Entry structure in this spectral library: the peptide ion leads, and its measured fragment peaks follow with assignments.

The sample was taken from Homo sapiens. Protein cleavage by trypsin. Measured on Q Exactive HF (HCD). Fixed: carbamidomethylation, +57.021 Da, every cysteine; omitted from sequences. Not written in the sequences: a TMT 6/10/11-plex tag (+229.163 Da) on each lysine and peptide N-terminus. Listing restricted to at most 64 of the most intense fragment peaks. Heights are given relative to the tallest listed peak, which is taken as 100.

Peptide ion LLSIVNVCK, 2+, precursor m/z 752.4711
110.072 49
120.081 22
136.076 9
143.118 3
156.077 3
159.092 5
173.150 6
175.119 4
176.160 4
176.166 3
183.149 5
186.153 7
188.160 7
188.166 3
211.144 4
229.167 4
230.170 100 tag ion
230.177 24
235.119 3
248.181 21
248.187 7
290.677 6
315.259 19 a1
343.254 34 b1
350.213 5
350.715 5
364.211 4
364.712 9
376.276 21 y1
377.246 3
384.297 4
400.275 4
428.343 3 a2
456.338 17 b2
463.308 3
466.304 3
489.360 3
515.376 4 a3
525.360 7 b3-H2O
531.318 3
536.307 19 y2
543.371 32 b3
580.345 3
606.869 5
610.414 5
628.460 7 a4
635.375 7 y3
638.444 7 b4-H2O
644.403 7
656.455 16 b4
674.356 6
723.924 4
749.418 14 y4
755.523 10 b5
821.422 3
848.487 13 y5
869.566 12 b6
892.463 5
961.570 5 y6
968.635 4 b7
1048.603 8 y7
1161.687 6 y8
1346.807 4
1349.818 5
Probability: 0.99

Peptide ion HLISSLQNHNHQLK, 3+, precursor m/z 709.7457
110.072 91 Imm-H
136.076 10
155.126 7
173.150 14
175.119 6
175.156 4
176.159 9
180.077 4
182.084 5
186.153 8
188.160 8
207.087 6
209.072 14
209.080 10
209.085 7
209.090 6
209.094 6
209.103 4
213.110 6
224.114 7 internal NH-CO
230.170 100 tag ion
230.176 17
235.083 13
248.181 17
248.187 7
251.150 5
252.109 22 internal NH
266.125 5 internal HQ
283.205 5
308.171 4
331.713 5 b4-H2O²⁺
339.234 16 a1
361.198 4
366.725 4
367.229 52 b1
371.157 5
375.229 9 b5-H2O²⁺
376.276 47 y1
480.313 39 b2
489.360 50 y2
593.398 24 b3
599.409 5 y3-H2O
600.392 8 y3-NH3
603.911 6
617.418 30 y3
662.419 4 b4-H2O
680.431 14 b4
687.879 6
704.404 5
749.451 10 b5-H2O
754.477 23 y4
756.410 4
759.907 4
767.462 11 b5
816.453 4
862.533 7 b6-H2O
868.520 13 y5
880.545 6 b6
881.547 8
897.570 4
1008.603 8 b7
1009.606 11
1122.647 10 b8
1123.651 14 b8 isotope
Probability: 0.99

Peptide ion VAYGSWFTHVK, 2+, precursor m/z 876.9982
110.072 37 Imm-H
120.081 19 Imm-F
136.076 5 Imm-Y
138.055 4
158.136 4
159.092 9 Imm-W
159.133 4
173.150 5
176.160 5
176.166 5
186.153 5
188.160 9
208.775 9
208.781 4
212.103 3
230.170 100 tag ion
230.177 21
237.135 6 internal HV
239.114 3 internal TH
248.181 15
248.187 20
301.244 31 a1
328.255 3
329.239 35 b1
339.241 3
367.235 5
372.281 7 a2
376.276 43 y1
384.296 11
396.735 3
400.276 30 b2
455.334 10
475.344 27 y2
525.305 4
535.344 5 a3
556.381 9
563.339 11 b3
612.403 14 y3
620.360 9 b4
679.397 5 a5
689.382 4 b5-H2O
707.393 18 b5
713.451 12 y4
716.315 3
716.412 9
745.937 3
829.496 3
847.467 3
860.519 5 y5
865.478 8 a6
893.472 10 b6
976.564 3
1012.545 4 a7
1040.540 9 b7
1046.600 3 y6
1097.560 3
1123.579 3 b8-H2O
1141.587 8 b8
1251.653 3
1278.650 3 b9
1424.756 3 y10
1425.753 4 y10 isotope
1595.858 3
1598.872 3
Probability: 0.99

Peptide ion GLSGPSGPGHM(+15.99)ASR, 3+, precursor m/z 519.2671
110.072 48 Imm-H
112.087 4 Imm-R-NH3
149.045 17
155.082 6
158.092 4 y1-NH3
167.055 25
167.082 5
167.093 4
172.108 4
175.119 15 y1
185.127 5
195.088 4
208.508 8
208.514 4
221.103 4
223.063 4
224.103 5
225.043 7
230.170 26 tag ion
230.177 6
239.095 9
248.181 8
248.187 23
262.151 5 y2
277.146 13 y5-CH4SO²⁺
281.051 14
283.030 5
287.192 10 b1
299.062 100
305.656 3
309.145 4 y5²⁺
331.173 4
333.188 11 y3
344.976 29
354.182 4
359.029 13
372.281 10 a2
382.693 4
400.276 14 b2
415.036 5
416.225 29 y4-CH4SO
459.313 5 a3
461.254 3
469.297 7 b3-H2O
480.224 6 y4
487.308 26 b3
516.335 7 a4
526.320 7 b4-H2O
543.326 3
544.330 63 b4
553.284 11 y5-CH4SO
610.306 22 y6-CH4SO
700.420 10 a6
707.358 18 y7-CH4SO
728.415 10 b6
757.441 5 a7
764.379 10 y8-CH4SO
767.425 3 b7-H2O
785.436 11 b7
790.383 6
833.403 4
851.411 13 y9-CH4SO
879.431 3
939.509 5 b9
Probability: 0.99

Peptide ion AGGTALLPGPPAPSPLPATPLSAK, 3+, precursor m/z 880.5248
110.072 37
120.081 22
136.076 11
138.055 20
141.102 9 internal PA-CO
145.050 12
155.082 16 internal PG
157.097 5 internal PS-CO
163.060 7
167.082 13 internal PS-H2O
168.066 6
169.097 23 internal PA
175.119 5
181.097 6
183.149 19 internal LP-CO
185.092 8 internal PS
191.085 6
195.113 7 internal PP
204.087 9
211.144 11 internal LP
226.119 5
230.170 67 tag ion
230.177 12
252.134 16 internal PGP
264.134 12
266.150 24 internal PPA
270.145 14 internal PAT
273.213 5 a1
295.177 6
301.207 7 b1
323.171 7 internal GPPA
349.187 5 internal PGPP
367.234 7
376.276 68 y1
392.229 13
395.229 5 internal PSPL
420.224 22 internal PGPPA
447.312 14 y2
462.258 9
474.297 5
475.344 7
489.361 8
491.302 8
516.298 15 b4
534.345 29 y3
559.341 11 a5
561.327 14
587.335 75 b5
587.382 7
604.387 14
617.419 7
632.377 5
647.429 8 y4
672.425 18 a6
700.419 100 b6
708.395 17
744.482 61 y5
785.510 10 a7
813.503 63 b7
837.501 7
845.531 8 y6
967.577 13 b9
1013.620 34 y8
1224.758 6
Probability: 0.99